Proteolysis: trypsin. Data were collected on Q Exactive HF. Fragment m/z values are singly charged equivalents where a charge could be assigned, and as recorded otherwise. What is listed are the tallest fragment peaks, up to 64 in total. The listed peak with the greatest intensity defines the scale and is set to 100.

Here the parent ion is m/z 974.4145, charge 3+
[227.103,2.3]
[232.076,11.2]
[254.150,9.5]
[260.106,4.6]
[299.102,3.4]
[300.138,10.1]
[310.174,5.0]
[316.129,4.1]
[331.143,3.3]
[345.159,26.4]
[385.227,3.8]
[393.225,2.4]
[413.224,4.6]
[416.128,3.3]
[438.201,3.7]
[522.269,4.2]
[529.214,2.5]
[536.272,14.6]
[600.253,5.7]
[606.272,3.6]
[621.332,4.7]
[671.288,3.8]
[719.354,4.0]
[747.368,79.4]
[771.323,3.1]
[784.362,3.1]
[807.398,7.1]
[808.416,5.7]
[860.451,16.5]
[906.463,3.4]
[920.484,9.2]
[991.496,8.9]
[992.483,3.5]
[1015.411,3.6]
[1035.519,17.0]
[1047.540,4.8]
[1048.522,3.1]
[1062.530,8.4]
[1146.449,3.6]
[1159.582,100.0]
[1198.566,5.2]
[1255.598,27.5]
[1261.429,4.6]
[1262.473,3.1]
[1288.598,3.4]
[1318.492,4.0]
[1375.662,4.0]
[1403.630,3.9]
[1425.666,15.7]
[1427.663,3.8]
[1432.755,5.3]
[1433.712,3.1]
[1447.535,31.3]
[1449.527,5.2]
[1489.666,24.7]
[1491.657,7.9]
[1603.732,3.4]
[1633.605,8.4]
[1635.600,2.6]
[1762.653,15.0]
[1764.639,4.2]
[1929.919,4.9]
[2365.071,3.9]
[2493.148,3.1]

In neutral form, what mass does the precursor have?
Neutral mass = 3 × (m/z − 1.00728) = 2920.222 Da.

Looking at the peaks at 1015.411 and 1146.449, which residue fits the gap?
Taking the difference yields 131.038, in agreement with methionine (M), residue mass 131.040.

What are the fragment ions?
1159.582 y10, 747.368 y6, 1447.535 b12, 860.451 y7, 1762.653 b14, 536.272 y4, 300.138 int(PAM), 991.496 y8, 1062.530 y9, 1633.605 b13, 310.174 y2, 413.224 int(PAMI), 316.129 int(EW), 1318.492 b11, 438.201 int(PNPE), 1146.449 b9, 1015.411 b8, 227.103 b4-NH3(2+)

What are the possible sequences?
KPEDWDEDMDGEWEPAMIPNPEYK
Est. probability: 99%